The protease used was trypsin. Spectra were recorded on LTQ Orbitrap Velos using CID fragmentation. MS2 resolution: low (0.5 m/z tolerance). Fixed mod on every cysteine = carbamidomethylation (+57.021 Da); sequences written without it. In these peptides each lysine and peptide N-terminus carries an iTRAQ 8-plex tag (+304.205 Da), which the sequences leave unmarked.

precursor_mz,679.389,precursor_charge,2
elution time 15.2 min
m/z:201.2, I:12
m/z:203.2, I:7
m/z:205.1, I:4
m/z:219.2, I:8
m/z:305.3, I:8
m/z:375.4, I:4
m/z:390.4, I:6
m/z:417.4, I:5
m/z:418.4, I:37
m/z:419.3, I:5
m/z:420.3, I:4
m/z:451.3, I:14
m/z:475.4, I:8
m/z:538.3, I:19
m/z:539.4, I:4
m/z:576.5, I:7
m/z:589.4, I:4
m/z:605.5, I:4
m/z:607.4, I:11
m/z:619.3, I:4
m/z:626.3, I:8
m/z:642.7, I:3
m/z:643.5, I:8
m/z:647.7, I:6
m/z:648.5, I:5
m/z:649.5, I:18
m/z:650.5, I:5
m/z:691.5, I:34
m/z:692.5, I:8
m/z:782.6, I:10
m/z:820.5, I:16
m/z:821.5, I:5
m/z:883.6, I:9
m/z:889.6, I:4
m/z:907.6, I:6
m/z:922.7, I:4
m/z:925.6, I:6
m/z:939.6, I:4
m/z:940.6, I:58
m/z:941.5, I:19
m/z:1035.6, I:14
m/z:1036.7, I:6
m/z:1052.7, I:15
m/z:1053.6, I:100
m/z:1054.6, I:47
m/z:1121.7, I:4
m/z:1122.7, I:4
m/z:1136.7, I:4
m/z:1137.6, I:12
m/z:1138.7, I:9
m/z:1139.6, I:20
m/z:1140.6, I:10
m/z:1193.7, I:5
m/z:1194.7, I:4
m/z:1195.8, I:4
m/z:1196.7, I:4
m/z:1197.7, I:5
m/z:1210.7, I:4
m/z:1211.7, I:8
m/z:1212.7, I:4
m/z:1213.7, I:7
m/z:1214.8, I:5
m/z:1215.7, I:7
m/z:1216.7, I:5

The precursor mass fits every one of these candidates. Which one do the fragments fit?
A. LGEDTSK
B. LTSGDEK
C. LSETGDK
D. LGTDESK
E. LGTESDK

D.

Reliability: 0.99
Assigned peaks:
y1 451.3
y2 538.3
y4 782.6
y5 883.6
y6 940.6
b1 418.4
b2 475.4
b3 576.5
b4 691.5
b5 820.5
b6 907.6
y3-H2O 649.5
b6-H2O 889.6
a1 390.4
b1 isotope 419.3
y2 isotope 539.4
b4 isotope 692.5
b5 isotope 821.5
y6 isotope 941.5